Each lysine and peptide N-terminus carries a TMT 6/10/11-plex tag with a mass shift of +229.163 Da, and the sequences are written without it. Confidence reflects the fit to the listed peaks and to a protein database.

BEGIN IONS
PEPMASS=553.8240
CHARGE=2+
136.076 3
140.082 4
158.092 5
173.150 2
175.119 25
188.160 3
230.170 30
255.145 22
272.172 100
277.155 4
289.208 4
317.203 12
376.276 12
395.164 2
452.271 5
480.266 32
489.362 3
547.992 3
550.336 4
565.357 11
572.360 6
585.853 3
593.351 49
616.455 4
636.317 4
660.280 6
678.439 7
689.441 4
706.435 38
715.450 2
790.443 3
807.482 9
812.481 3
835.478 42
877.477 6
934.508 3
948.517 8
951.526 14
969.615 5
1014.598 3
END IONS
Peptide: SYLLEPR
Confidence in the match: almost certain
PTMs: only the fixed ones
Formula: C48[13C]4H84N11[15N]O14
Precursor mass error: -0.0 ppm
Backbone bonds with an ion: 6 of 6
Explained peaks: 175.119 = y1 | 272.172 = y2 | 790.443 = y6 | 317.203 = b1 | 480.266 = b2 | 593.351 = b3 | 706.435 = b4 | 835.478 = b5 | 158.092 = y1-NH3 | 255.145 = y2-NH3 | 289.208 = a1 | 452.271 = a2 | 565.357 = a3 | 678.439 = a4 | 807.482 = a5 | 277.155 = YL internal | 136.076 = imm Y | 230.170 = whole tag

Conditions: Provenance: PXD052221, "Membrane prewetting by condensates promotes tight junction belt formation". Sample source (organism): Canis lupus familiaris. Recorded for this sample: strain: MDCK-II. Digestion of the proteins employed trypsin. Run on Orbitrap Fusion Lumos.